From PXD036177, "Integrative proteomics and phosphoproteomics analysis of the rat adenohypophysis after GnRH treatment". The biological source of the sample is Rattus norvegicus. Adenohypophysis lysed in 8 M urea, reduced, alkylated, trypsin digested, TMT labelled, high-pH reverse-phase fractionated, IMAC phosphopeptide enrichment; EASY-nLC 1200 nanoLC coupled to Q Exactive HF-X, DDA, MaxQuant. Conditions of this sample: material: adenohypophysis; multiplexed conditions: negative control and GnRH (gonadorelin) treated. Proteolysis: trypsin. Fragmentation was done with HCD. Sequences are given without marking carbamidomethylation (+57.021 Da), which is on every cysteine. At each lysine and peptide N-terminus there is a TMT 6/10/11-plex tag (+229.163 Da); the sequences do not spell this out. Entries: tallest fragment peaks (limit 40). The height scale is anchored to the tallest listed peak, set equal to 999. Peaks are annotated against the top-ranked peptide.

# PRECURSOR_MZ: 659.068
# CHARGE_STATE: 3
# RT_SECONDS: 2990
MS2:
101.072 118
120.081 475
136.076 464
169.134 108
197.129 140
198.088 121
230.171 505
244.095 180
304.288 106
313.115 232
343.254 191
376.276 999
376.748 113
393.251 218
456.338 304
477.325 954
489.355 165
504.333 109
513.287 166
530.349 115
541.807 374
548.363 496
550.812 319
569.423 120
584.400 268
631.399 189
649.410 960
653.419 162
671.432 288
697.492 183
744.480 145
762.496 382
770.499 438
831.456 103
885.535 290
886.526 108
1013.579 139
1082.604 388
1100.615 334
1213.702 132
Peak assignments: y1 376.276, y2 477.325, y3 548.363, y4 649.410, y5 762.496, b1 343.254, b2 456.338, b3 584.400, b4 671.432, b5 770.499, b6 885.535, b7 1013.579, b8 1100.615, b9 1213.702, y3-H2O 530.349, y4-H2O 631.399, y5-H2O 744.480, b4-H2O 653.419, b8-H2O 1082.604, int(DQ) 244.095, Imm-Q 101.072, tag ion 230.171
What it could be:
* LLQSVDQSLLTATK (99%)
Mods: only the fixed ones
Calculated mass: 1974.1767 Da
Intensity explained: 69%
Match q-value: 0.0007
Measured neutral mass: 1974.182 Da
Residues whose order the peaks leave open: none